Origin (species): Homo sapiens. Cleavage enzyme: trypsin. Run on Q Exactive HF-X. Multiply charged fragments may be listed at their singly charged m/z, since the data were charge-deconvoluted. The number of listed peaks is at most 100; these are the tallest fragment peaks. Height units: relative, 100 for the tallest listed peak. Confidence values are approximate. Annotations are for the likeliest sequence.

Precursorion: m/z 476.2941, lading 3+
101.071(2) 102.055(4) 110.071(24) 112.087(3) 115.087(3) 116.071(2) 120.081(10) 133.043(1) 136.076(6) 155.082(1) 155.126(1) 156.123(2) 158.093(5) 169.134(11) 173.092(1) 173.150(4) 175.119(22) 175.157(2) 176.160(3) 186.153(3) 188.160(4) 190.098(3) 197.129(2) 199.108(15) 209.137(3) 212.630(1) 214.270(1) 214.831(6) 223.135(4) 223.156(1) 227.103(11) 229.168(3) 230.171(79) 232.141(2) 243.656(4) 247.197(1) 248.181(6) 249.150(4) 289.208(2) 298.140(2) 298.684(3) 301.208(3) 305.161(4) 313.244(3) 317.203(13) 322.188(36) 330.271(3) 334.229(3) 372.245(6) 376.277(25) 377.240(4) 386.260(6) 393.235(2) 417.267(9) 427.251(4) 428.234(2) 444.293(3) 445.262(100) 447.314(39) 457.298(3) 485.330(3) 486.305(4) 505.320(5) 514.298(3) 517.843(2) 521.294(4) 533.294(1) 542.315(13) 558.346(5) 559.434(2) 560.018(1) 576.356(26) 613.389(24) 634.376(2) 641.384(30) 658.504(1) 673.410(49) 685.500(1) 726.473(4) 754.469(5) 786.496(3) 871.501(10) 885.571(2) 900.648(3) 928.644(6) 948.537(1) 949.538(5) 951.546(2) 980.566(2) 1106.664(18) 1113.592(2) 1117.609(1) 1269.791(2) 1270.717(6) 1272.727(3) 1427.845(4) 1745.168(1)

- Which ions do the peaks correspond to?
  445.262 b2 | 230.171 tag ion | 673.410 y4 | 447.314 y2 | 641.384 b4 | 576.356 y3 | 376.277 y1 | 613.389 a4 | 199.108 int(PE-CO) | 317.203 b1 | 542.315 b3 | 169.134 int(PV-CO) | 227.103 int(PE) | 417.267 a2 | 754.469 b5 | 558.346 y3-H2O | 102.055 E immonium | 427.251 b2-H2O | 726.473 a5 | 786.496 y5 | 980.566 b7 | 428.234 b2-NH3 | 289.208 a1 | 197.129 int(PV) | 885.571 y6 | 298.140 int(PEA) | 101.071 Q immonium

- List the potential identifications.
  [TMT6plex]-SQPVLPEAK[TMT6plex] [very high]

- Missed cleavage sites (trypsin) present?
  The peptide contains none.

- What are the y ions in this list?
  y1, y2, y3, y4, y5 and y6.

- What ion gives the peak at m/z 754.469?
  It is b5 at m/z 754.469: the first 5 residues (SQPVL), charge 1+.

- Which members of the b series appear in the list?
  b1, b2, b3, b4, b5 and b7.